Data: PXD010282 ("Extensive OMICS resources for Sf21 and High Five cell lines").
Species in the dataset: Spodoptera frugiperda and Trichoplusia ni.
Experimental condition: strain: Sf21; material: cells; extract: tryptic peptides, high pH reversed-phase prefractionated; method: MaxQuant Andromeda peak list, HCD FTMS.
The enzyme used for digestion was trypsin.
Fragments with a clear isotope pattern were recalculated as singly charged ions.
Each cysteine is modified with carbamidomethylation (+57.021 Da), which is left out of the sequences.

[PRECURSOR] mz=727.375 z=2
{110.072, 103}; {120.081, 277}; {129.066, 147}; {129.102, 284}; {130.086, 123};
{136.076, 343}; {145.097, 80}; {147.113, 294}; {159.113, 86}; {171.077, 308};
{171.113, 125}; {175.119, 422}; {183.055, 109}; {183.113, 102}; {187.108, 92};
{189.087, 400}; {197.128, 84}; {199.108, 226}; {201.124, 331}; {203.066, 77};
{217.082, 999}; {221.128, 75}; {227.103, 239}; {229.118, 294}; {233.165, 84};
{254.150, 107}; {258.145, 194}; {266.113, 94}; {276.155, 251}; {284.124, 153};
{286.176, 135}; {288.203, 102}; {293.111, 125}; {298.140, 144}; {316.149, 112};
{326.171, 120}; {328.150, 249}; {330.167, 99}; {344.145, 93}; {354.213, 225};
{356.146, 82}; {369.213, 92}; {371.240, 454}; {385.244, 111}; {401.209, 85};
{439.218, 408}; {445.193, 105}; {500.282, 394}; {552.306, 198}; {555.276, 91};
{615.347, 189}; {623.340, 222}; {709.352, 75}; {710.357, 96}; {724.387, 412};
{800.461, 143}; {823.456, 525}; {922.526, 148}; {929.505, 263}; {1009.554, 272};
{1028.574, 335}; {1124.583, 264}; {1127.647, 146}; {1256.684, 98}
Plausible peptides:
1) TDLDSVVTALYEK - firm
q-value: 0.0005
Precursor neutral mass: 1452.735 Da
Residues whose order the peaks leave open: T1-D2
Identified fragments:
* 147.113 = y1
* 276.155 = y2
* 439.218 = y3
* 552.306 = y4
* 623.340 = y5
* 724.387 = y6
* 823.456 = y7
* 922.526 = y8
* 1009.554 = y9
* 1124.583 = y10
* 217.082 = b2
* 330.167 = b3
* 445.193 = b4
* 129.102 = y1-H2O
* 130.086 = y1-NH3
* 258.145 = y2-H2O
* 189.087 = a2
* 159.113 = internal SV-CO
* 183.113 = internal VT-H2O
* 187.108 = internal SV
* 201.124 = internal VT
* 203.066 = internal DS
* 229.118 = internal DL
* 286.176 = internal SVV
* 293.111 = internal YE
* 298.140 = internal LDS-H2O
* 316.149 = internal LDS
* 344.145 = internal DLD
* 385.244 = internal VTAL
* 136.076 = Y immonium